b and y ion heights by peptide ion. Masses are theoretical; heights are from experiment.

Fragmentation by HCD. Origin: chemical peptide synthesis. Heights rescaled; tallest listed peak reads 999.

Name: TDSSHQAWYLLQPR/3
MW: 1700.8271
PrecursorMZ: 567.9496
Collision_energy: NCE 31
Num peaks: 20
175.1190 999 y_1
217.0819 134 b_2
272.1717 371 y_2
391.1460 8 b_4
400.2303 572 y_3
457.1936 14 b_8^2
488.2742 12 y_7^2
513.3143 785 y_4
523.7927 74 y_8^2
528.2049 88 b_5
538.7252 74 b_9^2
626.3984 774 y_5
656.2634 48 b_6
727.3005 246 b_7
743.3835 103 y_12^2
789.4617 393 y_6
913.3799 164 b_8
975.5411 159 y_7
1076.4432 144 b_9
1174.6367 109 y_9

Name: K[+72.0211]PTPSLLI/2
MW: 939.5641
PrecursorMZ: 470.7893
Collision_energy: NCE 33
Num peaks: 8
132.1019 767 y_1
245.1860 336 y_2
298.1761 477 b_2
399.2238 645 b_3
496.2766 123 b_4
583.3086 579 b_5
696.3926 999 b_6
809.4767 140 b_7

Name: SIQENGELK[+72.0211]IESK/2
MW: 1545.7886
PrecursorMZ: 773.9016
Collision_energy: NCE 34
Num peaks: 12
147.1128 366 y_1
201.1234 171 b_2
234.1448 114 y_2
329.1819 118 b_3
363.1874 139 y_3
458.2245 257 b_4
476.2715 173 y_4
629.2889 77 b_6
676.3876 80 y_5
789.4716 81 y_6
1089.5786 80 y_9
1218.6212 999 y_10